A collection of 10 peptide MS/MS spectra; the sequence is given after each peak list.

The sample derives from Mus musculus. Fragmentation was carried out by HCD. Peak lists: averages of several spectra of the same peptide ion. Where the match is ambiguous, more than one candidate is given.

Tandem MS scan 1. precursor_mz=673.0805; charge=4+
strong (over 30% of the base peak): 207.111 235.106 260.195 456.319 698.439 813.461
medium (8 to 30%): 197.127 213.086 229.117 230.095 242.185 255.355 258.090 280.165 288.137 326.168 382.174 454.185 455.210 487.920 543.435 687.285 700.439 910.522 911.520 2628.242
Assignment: AYFPC[Carbamidomethyl]IGC[Carbamidomethyl]VHAISTDSPDLEPVLK (prob. 0.90)
Cleavages seen: 7 of 23 | Source protein: Kininogen-1 (Kng1, O08677)
Annotation: 197.13 int. PV, 207.11 a2, 213.09 int. PD, 229.12 int. DL, 230.10 int. PC[Carbamidomethyl]-CO, 235.11 b2, 242.19 y2-H2O, 258.09 int. PC[Carbamidomethyl], 260.20 y2, 326.17 int. PDL, 382.17 b3, 454.19 int. GC[Carbamidomethyl]VH, 455.21 int. PDLE, 456.32 y4, 687.29 int. PC[Carbamidomethyl]IGC[Carbamidomethyl]V, 698.44 y6, 813.46 y7, 910.52 y8, 911.52 y8 isotope

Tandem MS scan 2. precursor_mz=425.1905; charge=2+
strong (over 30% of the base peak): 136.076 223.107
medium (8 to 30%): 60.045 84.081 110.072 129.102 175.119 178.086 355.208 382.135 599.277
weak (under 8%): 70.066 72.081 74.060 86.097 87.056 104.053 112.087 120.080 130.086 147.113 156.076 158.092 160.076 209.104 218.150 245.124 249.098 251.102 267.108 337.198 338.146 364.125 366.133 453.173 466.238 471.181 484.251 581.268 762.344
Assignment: SYDEHAK (prob. 0.99)
Cleavages seen: 6 of 6 | Source protein: Albumin (Alb, P07724)
Annotation: 60.05 a1, 84.08 immonium K-NH3, 110.07 immonium H, 129.10 y1-H2O, 130.09 y1-NH3, 136.08 immonium Y, 147.11 y1, 209.10 int. HA, 218.15 y2, 223.11 a2, 249.10 int. EH-H2O, 251.10 b2, 267.11 int. EH, 337.20 y3-H2O, 338.15 int. EHA, 355.21 y3, 364.13 int. DEH-H2O, 366.13 b3, 382.14 int. DEH, 453.17 int. DEHA, 466.24 y4-H2O, 484.25 y4, 581.27 y5-H2O, 599.28 y5, 762.34 y6

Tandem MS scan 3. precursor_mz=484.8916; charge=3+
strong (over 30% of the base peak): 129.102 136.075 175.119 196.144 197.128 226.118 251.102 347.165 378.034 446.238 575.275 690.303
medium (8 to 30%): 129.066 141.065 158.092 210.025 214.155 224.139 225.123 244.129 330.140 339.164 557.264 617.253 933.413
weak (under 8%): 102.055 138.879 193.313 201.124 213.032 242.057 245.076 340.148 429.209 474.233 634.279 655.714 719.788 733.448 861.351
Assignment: QLDYDKDEVGDR (prob. 0.99)
Cleavages seen: 6 of 11 | Source protein: Thrombospondin-2 (Thbs2, Q03350)
Annotation: 102.06 immonium E, 136.08 immonium Y, 158.09 y1-NH3, 175.12 y1, 214.16 a2, 224.14 b2-H2O, 225.12 b2-NH3, 244.13 int. DK, 245.08 int. DE, 330.14 y3-NH3, 339.16 b3-H2O, 340.15 b3-NH3, 347.17 y3, 429.21 y4-NH3, 446.24 y4, 557.26 y5-H2O, 575.28 y5, 617.25 b5-H2O, 690.30 y6, 861.35 b7-NH3, 933.41 y8

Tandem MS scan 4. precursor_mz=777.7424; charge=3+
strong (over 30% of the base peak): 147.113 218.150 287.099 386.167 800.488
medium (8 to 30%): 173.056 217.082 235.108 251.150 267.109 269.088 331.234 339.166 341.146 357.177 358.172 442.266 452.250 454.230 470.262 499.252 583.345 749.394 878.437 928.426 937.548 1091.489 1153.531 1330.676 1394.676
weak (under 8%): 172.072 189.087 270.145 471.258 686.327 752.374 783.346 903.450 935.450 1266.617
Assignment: DGNVLLHEM[Oxidation]QIQHPTASLIAK (prob. 0.98)
Cleavages seen: 13 of 20
Annotation: 147.11 y1, 172.07 int. GN, 173.06 b2, 218.15 y2, 251.15 int. LH, 267.11 int. HE, 269.09 b3-H2O, 270.15 int. PTA, 287.10 b3, 331.23 y3, 357.18 int. PTAS, 358.17 a4, 386.17 b4, 470.26 int. PTASL, 471.26 a5, 499.25 b5, 583.35 int. PTASLI, 749.39 b7, 800.49 y8, 878.44 b8, 935.45 b17-H2O++, 937.55 y9, 1153.53 b10, 1266.62 b11, 1330.68 b12-CH4SO, 1394.68 b12

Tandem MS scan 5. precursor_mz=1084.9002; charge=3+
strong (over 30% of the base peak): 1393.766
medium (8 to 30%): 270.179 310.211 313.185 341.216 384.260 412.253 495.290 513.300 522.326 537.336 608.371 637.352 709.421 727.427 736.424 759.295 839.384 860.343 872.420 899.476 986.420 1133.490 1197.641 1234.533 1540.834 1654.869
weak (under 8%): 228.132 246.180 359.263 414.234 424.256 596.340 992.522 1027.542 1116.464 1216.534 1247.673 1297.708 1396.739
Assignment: GLVAATITPMTENGEINFPVIGQYVDYLVK (prob. 0.99)
Cleavages seen: 16 of 29 | Source protein: N-acetylneuraminate lyase (Npl, Q9DCJ9)
Annotation: 228.13 int. IN, 246.18 y2, 270.18 b3, 310.21 int. PVI, 341.22 b4, 359.26 y3, 384.26 a5, 412.25 b5, 495.29 b6-H2O, 513.30 b6, 522.33 y4, 608.37 b7-H2O, 637.35 y5, 709.42 b8-H2O, 727.43 b8, 736.42 y6, 899.48 y7, 1027.54 y8, 1197.64 y10, 1393.77 y12, 1540.83 y13, 1654.87 y14

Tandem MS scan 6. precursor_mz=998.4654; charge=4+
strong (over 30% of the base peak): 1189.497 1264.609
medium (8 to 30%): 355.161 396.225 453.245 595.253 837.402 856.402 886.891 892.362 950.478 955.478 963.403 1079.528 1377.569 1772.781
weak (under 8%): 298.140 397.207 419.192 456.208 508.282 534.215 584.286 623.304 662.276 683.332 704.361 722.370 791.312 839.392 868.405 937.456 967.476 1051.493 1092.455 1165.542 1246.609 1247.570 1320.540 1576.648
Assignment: VPAEPLDDLEGQPEQTGTLEVPVAQGMPEATEQDEDR (prob. 0.99)
Cleavages seen: 18 of 36 | Source protein: Nestin (Nes, Q6P5H2)
Annotation: 298.14 int. PAE, 355.16 int. QPE, 396.23 int. PVAQ, 397.21 b4, 419.19 y3, 453.25 int. PVAQG, 456.21 int. PEQT, 508.28 int. PAEPL, 534.22 y4, 584.29 int. PVAQGM, 595.25 y10++, 623.30 int. PAEPLD, 662.28 y5, 683.33 int. PLDDLE, 704.36 b7-H2O, 722.37 b7, 791.31 y6, 837.40 b8, 886.89 y16++, 892.36 y7, 950.48 b9, 963.40 y8, 1079.53 b10, 1092.46 y9, 1189.50 y10, 1246.61 b12-H2O, 1247.57 b12-NH3, 1264.61 b12, 1320.54 y11, 1377.57 y12, 1576.65 y14, 1772.78 y16

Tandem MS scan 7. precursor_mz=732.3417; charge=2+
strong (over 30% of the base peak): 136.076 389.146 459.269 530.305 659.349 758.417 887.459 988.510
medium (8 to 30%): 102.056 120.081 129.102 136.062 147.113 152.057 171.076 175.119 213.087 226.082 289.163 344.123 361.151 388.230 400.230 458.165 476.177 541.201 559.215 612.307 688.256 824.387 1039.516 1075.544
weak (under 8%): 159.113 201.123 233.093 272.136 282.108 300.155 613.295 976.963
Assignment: Q[Gln->pyro-Glu]NYSTEVEAAVNR (prob. 0.99)
Cleavages seen: 11 of 12 | Source protein: Ferritin light chain 1 (Ftl1, P29391)
Annotation: 102.06 immonium E, 136.08 immonium Y, 175.12 y1, 226.08 b2, 272.14 y2-NH3, 289.16 y2, 300.16 int. VEA, 361.15 a3, 388.23 y3, 389.15 b3, 458.17 b4-H2O, 459.27 y4, 476.18 b4, 530.31 y5, 559.22 b5-H2O, 659.35 y6, 688.26 b6-H2O, 758.42 y7, 887.46 y8, 988.51 y9, 1075.54 y10

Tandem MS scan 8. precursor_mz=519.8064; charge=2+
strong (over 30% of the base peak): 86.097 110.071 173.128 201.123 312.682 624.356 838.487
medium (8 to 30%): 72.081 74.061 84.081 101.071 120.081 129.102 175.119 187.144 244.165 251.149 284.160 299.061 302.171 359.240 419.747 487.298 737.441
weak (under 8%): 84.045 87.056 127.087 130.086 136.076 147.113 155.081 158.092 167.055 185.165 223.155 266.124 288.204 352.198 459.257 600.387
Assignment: SLTIHQALR (prob. 0.99)
Cleavages seen: 7 of 8 | Source protein: Integrin alpha-11 (Itga11, P61622)
Annotation: 74.06 immonium T, 84.05 immonium Q-NH3, 86.10 immonium L/I, 101.07 immonium Q, 110.07 immonium H, 158.09 y1-NH3, 173.13 a2, 175.12 y1, 201.12 b2, 223.16 int. IH-CO, 251.15 int. IH, 266.12 int. HQ, 284.16 b3-H2O, 288.20 y2, 302.17 b3, 312.68 y5++, 352.20 int. TIH, 359.24 y3, 419.75 y7++, 487.30 y4, 624.36 y5, 737.44 y6, 838.49 y7

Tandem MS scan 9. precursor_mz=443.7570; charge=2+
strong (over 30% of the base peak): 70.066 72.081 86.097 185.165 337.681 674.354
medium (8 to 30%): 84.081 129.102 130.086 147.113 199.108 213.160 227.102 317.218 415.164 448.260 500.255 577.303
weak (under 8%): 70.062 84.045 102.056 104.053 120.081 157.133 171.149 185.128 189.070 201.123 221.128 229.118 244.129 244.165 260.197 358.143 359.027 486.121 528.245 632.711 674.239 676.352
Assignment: VLPEMGIK (prob. 0.99)
Cleavages seen: 6 of 7 | Source protein: Serine protease inhibitor A3K (Serpina3k, P07759)
Annotation: 70.07 immonium P, 72.08 immonium V, 84.05 immonium E-H2O, 84.08 immonium K-NH3, 86.10 immonium L/I, 102.06 immonium E, 104.05 immonium M, 129.10 y1-H2O, 130.09 y1-NH3, 147.11 y1, 185.17 a2, 189.07 int. MG, 199.11 int. PE-CO, 213.16 b2, 227.10 int. PE, 260.20 y2, 317.22 y3, 337.68 y6++, 358.14 int. PEM, 415.16 int. PEMG, 448.26 y4, 528.25 int. PEMGI, 577.30 y5, 674.35 y6

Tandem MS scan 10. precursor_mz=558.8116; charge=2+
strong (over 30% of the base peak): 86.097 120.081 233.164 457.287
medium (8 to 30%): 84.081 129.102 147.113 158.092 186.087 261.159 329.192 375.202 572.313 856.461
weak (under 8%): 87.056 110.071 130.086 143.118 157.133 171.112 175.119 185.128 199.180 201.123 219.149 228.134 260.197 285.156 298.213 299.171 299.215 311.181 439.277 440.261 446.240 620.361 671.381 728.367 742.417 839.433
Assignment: FLNAVDPGRK (prob. 0.99)
Cleavages seen: 6 of 9 | Source protein: Spectrin alpha chain, erythrocytic 1 (Spta1, P08032)
Annotation: 84.08 immonium K-NH3, 86.10 immonium L/I, 87.06 immonium N, 120.08 immonium F, 129.10 y1-H2O, 130.09 y1-NH3, 143.12 int. AV-CO, 147.11 y1, 158.09 int. NA-CO, 171.11 int. AV, 186.09 int. NA, 228.13 int. LN, 233.16 a2, 261.16 b2, 285.16 int. NAV, 299.17 int. LNA, 311.18 int. PGR, 375.20 b3, 439.28 y4-H2O, 440.26 y4-NH3, 446.24 b4, 457.29 y4, 572.31 y5, 671.38 y6, 742.42 y7, 839.43 y8-NH3, 856.46 y8